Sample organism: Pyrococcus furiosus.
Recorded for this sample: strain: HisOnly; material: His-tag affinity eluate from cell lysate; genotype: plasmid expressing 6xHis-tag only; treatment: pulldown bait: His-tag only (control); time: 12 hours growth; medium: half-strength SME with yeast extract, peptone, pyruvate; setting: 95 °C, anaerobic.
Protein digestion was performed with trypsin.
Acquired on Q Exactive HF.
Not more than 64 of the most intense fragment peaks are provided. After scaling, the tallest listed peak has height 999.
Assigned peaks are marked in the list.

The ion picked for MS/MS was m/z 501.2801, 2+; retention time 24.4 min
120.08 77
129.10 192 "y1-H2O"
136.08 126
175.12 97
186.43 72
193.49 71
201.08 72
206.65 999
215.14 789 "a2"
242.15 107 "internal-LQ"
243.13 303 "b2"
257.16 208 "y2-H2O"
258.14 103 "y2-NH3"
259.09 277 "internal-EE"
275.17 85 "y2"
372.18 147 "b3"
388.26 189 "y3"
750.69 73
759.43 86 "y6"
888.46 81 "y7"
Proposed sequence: LEEEILQK, probability 0.99
Mass error: +1.6 ppm
Bond coverage: 5 of 7
Protein: HTH-type sugar sensing transcriptional regulator TrmBL1 (trmBL1, Q8U4G4)
Residues: 2-9
Taxon: Pyrococcus furiosus
Measured neutral mass: 1000.546 Da
Residues the ladder does not order: E4-I5, Q7-K8